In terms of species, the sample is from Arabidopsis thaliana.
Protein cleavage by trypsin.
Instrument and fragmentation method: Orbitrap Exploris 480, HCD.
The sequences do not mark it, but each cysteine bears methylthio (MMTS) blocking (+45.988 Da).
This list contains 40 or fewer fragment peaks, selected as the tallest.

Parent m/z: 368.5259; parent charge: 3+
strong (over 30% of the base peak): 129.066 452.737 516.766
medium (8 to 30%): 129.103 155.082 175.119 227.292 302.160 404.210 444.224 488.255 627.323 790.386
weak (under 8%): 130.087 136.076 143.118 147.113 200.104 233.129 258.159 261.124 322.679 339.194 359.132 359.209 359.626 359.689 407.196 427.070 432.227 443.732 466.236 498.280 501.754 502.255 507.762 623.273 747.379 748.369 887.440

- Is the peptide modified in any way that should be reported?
  No, none.

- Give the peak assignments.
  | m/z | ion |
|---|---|
| 175.119 | y1 |
| 359.209 | y3 |
| 258.159 | y4^2 |
| 322.679 | y5^2 |
| 404.210 | y6^2 |
| 452.737 | y7^2 |
| 302.160 | y7^3 |
| 488.255 | y8^2 |
| 516.766 | y9^2 |
| 129.066 | b2 |
| 200.104 | b3 |
| 498.280 | y4-NH3 |
| 627.323 | y5-NH3 |
| 790.386 | y6-NH3 |
| 887.440 | y7-NH3 |
| 443.732 | y7-H2O^2 |
| 444.224 | y7-NH3^2 |
| 507.762 | y9-H2O^2 |
| 233.129 | int PY-CO |
| 261.124 | int PY |
| 136.076 | immonium Y |

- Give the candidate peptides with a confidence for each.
  AGAPYERPSR (confidence 0.99)